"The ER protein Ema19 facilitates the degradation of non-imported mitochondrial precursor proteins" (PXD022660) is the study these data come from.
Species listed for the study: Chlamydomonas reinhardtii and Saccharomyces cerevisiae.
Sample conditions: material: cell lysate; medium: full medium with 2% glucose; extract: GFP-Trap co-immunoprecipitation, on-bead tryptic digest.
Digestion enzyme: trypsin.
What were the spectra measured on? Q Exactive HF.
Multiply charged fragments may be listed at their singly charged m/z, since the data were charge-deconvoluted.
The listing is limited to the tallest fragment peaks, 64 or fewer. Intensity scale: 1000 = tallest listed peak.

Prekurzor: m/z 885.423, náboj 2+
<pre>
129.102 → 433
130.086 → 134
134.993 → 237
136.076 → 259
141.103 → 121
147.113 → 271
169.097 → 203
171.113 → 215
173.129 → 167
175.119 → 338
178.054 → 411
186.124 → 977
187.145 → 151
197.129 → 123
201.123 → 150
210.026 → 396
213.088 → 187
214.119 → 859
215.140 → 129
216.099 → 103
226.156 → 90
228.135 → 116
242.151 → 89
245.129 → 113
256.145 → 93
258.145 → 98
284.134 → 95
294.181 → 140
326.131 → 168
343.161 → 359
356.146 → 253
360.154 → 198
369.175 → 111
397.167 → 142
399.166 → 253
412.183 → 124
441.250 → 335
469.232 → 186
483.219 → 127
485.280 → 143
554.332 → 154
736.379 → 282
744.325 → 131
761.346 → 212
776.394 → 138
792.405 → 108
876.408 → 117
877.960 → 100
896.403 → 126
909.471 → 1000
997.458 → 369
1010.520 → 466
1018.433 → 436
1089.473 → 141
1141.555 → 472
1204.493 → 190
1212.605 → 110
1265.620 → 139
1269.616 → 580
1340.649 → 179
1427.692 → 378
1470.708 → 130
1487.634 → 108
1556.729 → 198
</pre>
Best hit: NVESAGAMTPEEIFFK
Assignment confidence: 99%
Modifications: none
Elemental formula: C79H120N18O26S
Theoretical neutral mass: 1768.8342 Da
Matched intensity: 52%
Bond coverage: 12 of 15
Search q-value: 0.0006
Organism: Saccharomyces cerevisiae
Measured neutral mass: 1768.831 Da
Specificity: one end was not made by the enzyme
Stretches of unproven order: N1-V2, P10-E12
Peaks accounted for:
909.471	y(7)+
186.124	a(2)+
214.119	b(2)+
1269.616	y(11)+
1141.555	y(9)+
1010.520	y(8)+
129.102	y(1)-H2O+
1427.692	y(13)+
343.161	b(3)+
441.250	y(3)+
147.113	y(1)+
356.146	internal PEE
1556.729	y(14)+
469.232	internal PEEI
1340.649	y(12)+
326.131	b(3)-NH3+
554.332	y(4)+
294.181	y(2)+
130.086	y(1)-NH3+
483.219	b(5)-H2O+
412.183	b(4)-H2O+
1212.605	y(10)+
216.099	internal SAG